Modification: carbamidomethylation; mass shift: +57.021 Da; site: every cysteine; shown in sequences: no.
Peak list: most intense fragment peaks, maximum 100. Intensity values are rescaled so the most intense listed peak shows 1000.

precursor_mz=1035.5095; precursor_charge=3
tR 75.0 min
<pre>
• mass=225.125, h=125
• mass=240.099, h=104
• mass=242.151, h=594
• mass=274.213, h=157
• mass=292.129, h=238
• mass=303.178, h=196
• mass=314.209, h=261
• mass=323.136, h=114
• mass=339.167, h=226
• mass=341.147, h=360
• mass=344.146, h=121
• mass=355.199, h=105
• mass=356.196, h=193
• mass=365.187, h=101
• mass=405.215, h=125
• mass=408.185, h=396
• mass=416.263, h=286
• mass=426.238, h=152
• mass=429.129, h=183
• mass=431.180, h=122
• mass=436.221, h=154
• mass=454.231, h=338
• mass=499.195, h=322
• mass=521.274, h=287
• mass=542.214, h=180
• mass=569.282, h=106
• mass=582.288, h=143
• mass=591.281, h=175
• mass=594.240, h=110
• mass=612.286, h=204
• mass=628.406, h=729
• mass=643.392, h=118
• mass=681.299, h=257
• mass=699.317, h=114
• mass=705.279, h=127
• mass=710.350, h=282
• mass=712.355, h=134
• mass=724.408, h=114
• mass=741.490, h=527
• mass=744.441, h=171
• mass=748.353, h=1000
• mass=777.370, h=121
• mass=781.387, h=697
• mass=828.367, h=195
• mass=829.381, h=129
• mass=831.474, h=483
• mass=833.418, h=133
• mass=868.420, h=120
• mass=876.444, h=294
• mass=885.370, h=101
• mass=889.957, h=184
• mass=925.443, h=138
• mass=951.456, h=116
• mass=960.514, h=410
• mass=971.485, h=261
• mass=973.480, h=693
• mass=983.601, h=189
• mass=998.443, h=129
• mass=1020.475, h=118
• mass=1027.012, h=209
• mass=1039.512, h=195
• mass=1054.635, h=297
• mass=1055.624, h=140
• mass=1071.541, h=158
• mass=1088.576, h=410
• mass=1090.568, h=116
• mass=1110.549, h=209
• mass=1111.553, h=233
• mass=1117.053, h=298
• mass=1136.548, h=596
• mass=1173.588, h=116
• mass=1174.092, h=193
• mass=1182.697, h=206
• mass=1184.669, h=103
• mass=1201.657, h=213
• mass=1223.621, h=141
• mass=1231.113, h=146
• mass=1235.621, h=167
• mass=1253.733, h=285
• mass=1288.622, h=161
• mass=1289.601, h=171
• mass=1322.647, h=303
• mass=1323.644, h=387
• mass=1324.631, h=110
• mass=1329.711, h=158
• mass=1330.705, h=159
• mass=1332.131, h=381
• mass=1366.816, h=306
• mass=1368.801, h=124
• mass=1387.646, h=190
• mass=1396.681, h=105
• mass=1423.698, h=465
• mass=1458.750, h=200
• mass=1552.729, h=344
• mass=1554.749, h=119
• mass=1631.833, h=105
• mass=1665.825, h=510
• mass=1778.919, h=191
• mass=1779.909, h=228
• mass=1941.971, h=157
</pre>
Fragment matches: 365.19 y3, 591.28 y5, 973.48 y8, 1136.55 y9, 1235.62 y10, 1322.65 y11, 1423.70 y12, 712.36 y12(2+), 1552.73 y13, 1665.83 y14, 833.42 y14(2+), 1778.92 y15, 889.96 y15(2+), 1941.97 y16, 971.49 y16(2+), 1117.05 y18(2+), 1173.59 y19(2+), 1231.11 y20(2+), 1288.62 y21(2+), 1332.13 y22(2+), 314.21 b3, 1027.01 y17-NH3(2+), 1323.64 y22-NH3(2+), 1387.65 y23-NH3(2+), 344.15 internal-DDL, 405.22 internal-LYQ, 431.18 internal-SDDL, 1174.09 y19(2+)+i, 1779.91 y15+i
Call: SLLQSDDLYQYILETSVYPREPESMK, probability 0.99
Theoretical neutral mass: 3103.5060 Da; Share of listed intensity explained: 31%; Backbone bonds with an ion: 17 of 25; From protein: Caffeoyl-CoA O-methyltransferase 1 (CCOAOMT1, O49499); Residues: 34-59; Observed mass: 3103.507 Da

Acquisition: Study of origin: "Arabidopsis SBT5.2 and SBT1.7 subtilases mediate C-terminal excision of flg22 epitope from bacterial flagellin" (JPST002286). Conditions of this sample: organism: Arabidopsis thaliana; strain: Columbia; material: submerged culture medium; genotype: wild type; medium: B5 liquid medium with 1% sucrose; extract: Lys-C/trypsin digest. For digestion, trypsin was used. The spectra come from Q Exactive, and fragmentation was by HCD.